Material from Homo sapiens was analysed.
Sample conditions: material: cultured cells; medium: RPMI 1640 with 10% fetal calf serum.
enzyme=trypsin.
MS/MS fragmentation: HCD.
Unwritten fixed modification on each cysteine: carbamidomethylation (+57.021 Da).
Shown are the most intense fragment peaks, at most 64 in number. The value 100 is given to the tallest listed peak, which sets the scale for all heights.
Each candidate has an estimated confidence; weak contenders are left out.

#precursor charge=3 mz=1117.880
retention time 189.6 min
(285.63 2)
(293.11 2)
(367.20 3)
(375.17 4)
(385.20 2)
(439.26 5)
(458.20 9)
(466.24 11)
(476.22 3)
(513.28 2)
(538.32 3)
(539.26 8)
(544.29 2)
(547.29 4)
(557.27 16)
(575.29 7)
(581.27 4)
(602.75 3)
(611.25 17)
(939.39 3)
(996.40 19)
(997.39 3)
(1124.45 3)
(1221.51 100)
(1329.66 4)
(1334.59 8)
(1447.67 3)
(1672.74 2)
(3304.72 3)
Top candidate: TICTVPLIDVINGNTYEIIPQGGGDEDGYAR picked at isotope +1
Confidence: moderate
Close rivals: TICTVPLIDVIN(+0.98)GNTYEIIPQGGGDEDGYAR [very weak]
Peak annotations under the best match: 466.24 [y4] | 581.27 [y5 +D] | 939.39 [y9] | 996.40 [y10 +G] | 1124.45 [y11 +Q] | 1221.51 [y12 +P] | 611.25 [y12(2+)] | 1334.59 [y13 +I] | 1447.67 [y14 +I] | 375.17 [b3 +TIC] | 476.22 [b4 +T] | 575.29 [b5 +V] | 602.75 [y12-17(2+)] | 458.20 [b4-18] | 557.27 [b5-18] | 547.29 [a5] | 293.11 [YE internal] | 439.26 [PLID internal] | 538.32 [PLIDV internal]